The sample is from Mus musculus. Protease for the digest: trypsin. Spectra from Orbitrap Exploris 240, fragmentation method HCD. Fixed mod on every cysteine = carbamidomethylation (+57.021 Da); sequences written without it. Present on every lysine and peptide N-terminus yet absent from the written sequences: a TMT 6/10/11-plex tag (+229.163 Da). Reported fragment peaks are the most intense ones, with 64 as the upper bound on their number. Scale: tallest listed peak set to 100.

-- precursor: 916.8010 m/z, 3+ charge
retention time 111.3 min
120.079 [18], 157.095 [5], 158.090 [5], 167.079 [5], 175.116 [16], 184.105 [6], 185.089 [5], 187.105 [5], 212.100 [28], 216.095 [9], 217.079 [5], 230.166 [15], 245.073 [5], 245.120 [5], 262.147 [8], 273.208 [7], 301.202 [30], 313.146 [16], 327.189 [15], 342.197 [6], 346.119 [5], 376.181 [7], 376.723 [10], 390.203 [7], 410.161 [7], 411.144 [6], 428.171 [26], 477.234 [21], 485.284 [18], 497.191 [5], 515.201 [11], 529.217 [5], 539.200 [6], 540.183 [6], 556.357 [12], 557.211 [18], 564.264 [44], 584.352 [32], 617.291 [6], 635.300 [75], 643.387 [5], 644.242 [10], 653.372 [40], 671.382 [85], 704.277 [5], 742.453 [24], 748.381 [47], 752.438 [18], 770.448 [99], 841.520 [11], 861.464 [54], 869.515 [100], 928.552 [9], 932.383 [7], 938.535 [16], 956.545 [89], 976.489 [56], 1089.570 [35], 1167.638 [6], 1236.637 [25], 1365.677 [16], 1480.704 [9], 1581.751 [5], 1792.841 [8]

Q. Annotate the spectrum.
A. F immonium = 120.079, internal-PS-28 = 157.095, y1-17 = 158.090, internal-PS-18 = 167.079, y1 = 175.116, internal-PN-28 = 184.105, internal-PS = 185.089, internal-SV = 187.105, internal-PN = 212.100, internal-NT = 216.095, internal-TD = 217.079, cleaved tag = 230.166, internal-DE = 245.073, y2-17 = 245.120, y2 = 262.147, a1 = 273.208, b1 = 301.202, internal-PNT = 313.146, internal-LDL = 342.197, internal-TDE = 346.119, internal-FLD = 376.181, y3 = 390.203, internal-PNTD = 428.171, y4 = 477.234, b3 = 485.284, a4 = 556.357, internal-PNTDE = 557.211, y5 = 564.264, b4 = 584.352, y6-18 = 617.291, y6 = 635.300, a5 = 643.387, b5-18 = 653.372, b5 = 671.382, internal-PNTDEF = 704.277, a6 = 742.453, y7 = 748.381, b6-18 = 752.438, b6 = 770.448, a7 = 841.520, y8 = 861.464, b7 = 869.515, a8 = 928.552, b8-18 = 938.535, b8 = 956.545, y9 = 976.489, y10 = 1089.570, b10 = 1167.638, y11 = 1236.637, y12 = 1365.677, y13 = 1480.704, y14 = 1581.751, y16 = 1792.841

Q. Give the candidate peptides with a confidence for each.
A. APSVSVVSPNTDEFLDLLASSQSR, near certain